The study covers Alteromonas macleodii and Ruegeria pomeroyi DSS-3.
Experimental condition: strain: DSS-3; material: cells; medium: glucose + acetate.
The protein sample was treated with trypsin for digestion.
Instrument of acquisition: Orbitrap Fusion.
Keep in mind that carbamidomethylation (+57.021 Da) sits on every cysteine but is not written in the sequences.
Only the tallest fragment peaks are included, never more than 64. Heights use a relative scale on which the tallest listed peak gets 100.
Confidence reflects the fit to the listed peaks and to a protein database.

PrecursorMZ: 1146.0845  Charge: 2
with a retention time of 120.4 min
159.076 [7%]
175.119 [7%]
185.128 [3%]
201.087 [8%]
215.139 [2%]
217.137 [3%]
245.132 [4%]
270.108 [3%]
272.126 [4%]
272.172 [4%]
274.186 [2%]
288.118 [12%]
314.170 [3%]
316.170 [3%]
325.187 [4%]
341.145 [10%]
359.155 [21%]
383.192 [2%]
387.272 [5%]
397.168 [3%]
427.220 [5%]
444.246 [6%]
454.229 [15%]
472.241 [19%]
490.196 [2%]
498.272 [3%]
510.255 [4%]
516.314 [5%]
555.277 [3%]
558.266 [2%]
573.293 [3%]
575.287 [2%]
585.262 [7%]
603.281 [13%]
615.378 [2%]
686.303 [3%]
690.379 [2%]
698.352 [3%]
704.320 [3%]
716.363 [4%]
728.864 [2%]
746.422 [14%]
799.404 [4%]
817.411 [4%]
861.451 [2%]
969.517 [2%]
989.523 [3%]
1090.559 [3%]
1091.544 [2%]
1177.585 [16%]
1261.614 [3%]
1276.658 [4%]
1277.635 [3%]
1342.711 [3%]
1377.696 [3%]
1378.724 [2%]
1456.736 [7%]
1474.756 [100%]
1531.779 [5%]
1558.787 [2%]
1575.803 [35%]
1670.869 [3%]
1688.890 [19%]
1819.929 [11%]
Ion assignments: 175.119 -> y1, 274.186 -> y2, 387.272 -> y3, 516.314 -> y4, 615.378 -> y5, 746.422 -> y6, 861.451 -> y7, 1090.559 -> y9, 1177.585 -> y10, 1276.658 -> y11, 1377.696 -> y12, 1474.756 -> y13, 1575.803 -> y14, 1688.890 -> y15, 1819.929 -> y16, 159.076 -> b2, 288.118 -> b3, 359.155 -> b4, 472.241 -> b5, 603.281 -> b6, 716.363 -> b7, 817.411 -> b8, 1456.736 -> y13-H2O, 1558.787 -> y14-NH3, 1670.869 -> y15-H2O, 270.108 -> b3-H2O, 341.145 -> b4-H2O, 454.229 -> b5-H2O, 698.352 -> b7-H2O, 799.404 -> b8-H2O, 444.246 -> a5, 575.287 -> a6, 185.128 -> int(AL), 201.087 -> int(AE), 215.139 -> int(LT), 217.137 -> int(LM-CO), 245.132 -> int(LM), 272.126 -> int(AEA), 314.170 -> int(EAL), 316.170 -> int(ALM)
Putative IDs:
1. SAEALMLTPTVSTQDMVEIVR (prob. 0.99)
Formula: C97H167N25O34S2; Precursor mass error: -0.2 ppm; Backbone bonds with an ion: 18 of 20; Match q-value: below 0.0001; Protein's organism: Ruegeria pomeroyi; Order not shown by the fragments: S1-A2, T13-Q14